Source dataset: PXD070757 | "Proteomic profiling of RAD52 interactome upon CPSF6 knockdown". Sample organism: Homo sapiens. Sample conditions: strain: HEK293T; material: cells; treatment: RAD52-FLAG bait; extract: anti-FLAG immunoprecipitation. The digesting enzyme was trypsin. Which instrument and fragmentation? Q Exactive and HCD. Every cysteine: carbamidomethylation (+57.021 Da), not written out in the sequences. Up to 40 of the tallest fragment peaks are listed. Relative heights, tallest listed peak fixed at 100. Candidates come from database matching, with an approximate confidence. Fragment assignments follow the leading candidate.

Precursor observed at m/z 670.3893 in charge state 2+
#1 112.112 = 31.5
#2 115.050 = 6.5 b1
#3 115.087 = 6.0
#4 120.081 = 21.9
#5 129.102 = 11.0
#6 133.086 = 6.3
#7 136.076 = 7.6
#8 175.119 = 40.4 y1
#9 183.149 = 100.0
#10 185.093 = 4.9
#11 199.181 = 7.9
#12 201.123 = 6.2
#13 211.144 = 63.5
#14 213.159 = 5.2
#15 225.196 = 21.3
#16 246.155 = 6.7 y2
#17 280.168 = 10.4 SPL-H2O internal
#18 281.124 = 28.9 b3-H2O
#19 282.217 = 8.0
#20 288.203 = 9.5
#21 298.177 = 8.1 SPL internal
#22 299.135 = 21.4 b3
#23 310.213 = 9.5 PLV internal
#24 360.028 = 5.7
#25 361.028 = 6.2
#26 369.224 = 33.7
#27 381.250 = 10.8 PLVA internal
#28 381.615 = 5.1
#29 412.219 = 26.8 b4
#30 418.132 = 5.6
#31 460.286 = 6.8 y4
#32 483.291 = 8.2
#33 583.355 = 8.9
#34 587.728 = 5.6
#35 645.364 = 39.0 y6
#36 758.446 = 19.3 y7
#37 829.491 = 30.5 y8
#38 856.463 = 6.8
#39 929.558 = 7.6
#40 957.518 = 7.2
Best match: (carb)-ASPLVAIGQTLAR
Match confidence: 0.90
PTMs: carbamylation on the N-terminus
Formula: C58H102N18O18
Calculated monoisotopic mass: 1338.7619 Da
Mass error: +1.6 ppm
Intensity explained: 39%
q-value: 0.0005
Precursor neutral mass: 1338.764 Da